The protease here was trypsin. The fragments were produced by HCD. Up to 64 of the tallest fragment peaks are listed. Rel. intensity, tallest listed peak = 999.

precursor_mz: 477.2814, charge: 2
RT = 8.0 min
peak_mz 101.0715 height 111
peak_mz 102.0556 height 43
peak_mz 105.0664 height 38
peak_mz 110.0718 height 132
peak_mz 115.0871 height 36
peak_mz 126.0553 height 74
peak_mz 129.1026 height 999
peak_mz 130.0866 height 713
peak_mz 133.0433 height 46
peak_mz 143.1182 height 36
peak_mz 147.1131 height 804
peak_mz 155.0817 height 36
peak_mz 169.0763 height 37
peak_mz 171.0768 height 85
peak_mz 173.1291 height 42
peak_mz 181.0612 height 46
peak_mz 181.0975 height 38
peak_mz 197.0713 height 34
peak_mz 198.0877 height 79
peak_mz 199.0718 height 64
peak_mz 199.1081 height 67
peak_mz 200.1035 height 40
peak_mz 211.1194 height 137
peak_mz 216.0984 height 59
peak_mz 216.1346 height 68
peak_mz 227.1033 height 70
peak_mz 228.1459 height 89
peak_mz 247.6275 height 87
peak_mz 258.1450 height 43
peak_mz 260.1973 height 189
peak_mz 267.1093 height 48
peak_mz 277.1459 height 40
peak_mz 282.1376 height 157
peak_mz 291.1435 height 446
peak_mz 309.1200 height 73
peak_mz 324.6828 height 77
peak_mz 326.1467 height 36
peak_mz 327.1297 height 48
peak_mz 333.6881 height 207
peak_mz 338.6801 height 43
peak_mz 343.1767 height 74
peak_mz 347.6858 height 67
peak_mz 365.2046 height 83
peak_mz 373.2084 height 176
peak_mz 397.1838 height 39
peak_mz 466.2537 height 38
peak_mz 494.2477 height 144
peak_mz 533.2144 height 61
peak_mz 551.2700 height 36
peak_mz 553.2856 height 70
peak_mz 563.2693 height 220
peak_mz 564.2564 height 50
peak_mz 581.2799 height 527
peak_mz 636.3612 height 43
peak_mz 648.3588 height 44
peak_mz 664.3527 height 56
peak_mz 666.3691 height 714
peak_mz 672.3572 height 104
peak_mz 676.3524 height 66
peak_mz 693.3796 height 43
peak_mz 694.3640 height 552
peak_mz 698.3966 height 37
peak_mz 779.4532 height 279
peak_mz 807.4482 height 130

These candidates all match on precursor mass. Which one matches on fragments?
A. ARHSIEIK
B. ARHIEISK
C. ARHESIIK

Answer C: ARHESIIK.

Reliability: almost certain
Fragment matches:
102.0556 Imm-E
110.0718 Imm-H
129.1026 y1-H2O+
130.0866 y1-NH3+
147.1131 y1+
211.1194 b2-NH3+
228.1459 b2+
247.6275 b4++
260.1973 y2+
267.1093 internal HE
282.1376 b5-H2O++
291.1435 b5++
338.6801 b6-H2O++
347.6858 b6++
365.2046 b3+
466.2537 a4+
494.2477 b4+
553.2856 a5+
563.2693 b5-H2O+
564.2564 b5-NH3+
581.2799 b5+
666.3691 a6+
676.3524 b6-H2O+
694.3640 b6+
779.4532 a7+
807.4482 b7+